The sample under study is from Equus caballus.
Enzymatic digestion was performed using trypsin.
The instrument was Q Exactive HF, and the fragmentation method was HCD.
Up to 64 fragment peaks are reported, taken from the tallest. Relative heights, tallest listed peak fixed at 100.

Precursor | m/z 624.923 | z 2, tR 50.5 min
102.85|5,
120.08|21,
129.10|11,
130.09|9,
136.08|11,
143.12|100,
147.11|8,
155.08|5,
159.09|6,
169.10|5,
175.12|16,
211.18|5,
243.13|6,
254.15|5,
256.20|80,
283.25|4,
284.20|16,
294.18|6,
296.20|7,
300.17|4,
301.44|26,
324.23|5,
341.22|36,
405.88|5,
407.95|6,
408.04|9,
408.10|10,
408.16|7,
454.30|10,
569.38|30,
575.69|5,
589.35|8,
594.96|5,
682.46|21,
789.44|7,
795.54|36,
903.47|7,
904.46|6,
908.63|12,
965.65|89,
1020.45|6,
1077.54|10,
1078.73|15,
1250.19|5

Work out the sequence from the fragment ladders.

Precursor neutral mass is 1247.831 Da (m/z 624.923, charge state 2+).

y ions, from the C-terminus, starting at water plus a proton (19.018):
y1 175.12: +156.10 = R
y? 569.38: +394.26 = a gap of unknown composition
y? 682.46: +113.08 = L/I
y? 795.54: +113.08 = L/I
y? 908.63: +113.09 = L/I
y? 965.65: +57.02 = G
y? 1078.73: +113.08 = L/I
What remains between the final y ion and the whole peptide (MH+)? 170.11 = L/I with the terminal +57.02

b ions in order from the N-terminus, measured from a proton (1.007):
b? 284.20: +283.19 = a gap of unknown composition
b? 341.22: +57.02 = G
b? 454.30: +113.08 = L/I

These steps get as far as [+57.0215]-LLGLLL<394.26>R, leaving the gaps open. L = Leu or Ile.

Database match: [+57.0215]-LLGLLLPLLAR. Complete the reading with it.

The gap of 394.26 is PLLA, calculated 394.258.
Total: 1247.833 Da calculated, 1247.831 Da from the precursor.

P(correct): 0.85
Peak labels: y1 175.12; y5 569.38; y6 682.46; y7 795.54; y8 908.63; y9 965.65; y10 1078.73; b2 284.20; b3 341.22; b4 454.30; a1 143.12; a2 256.20; internal-LLP 324.23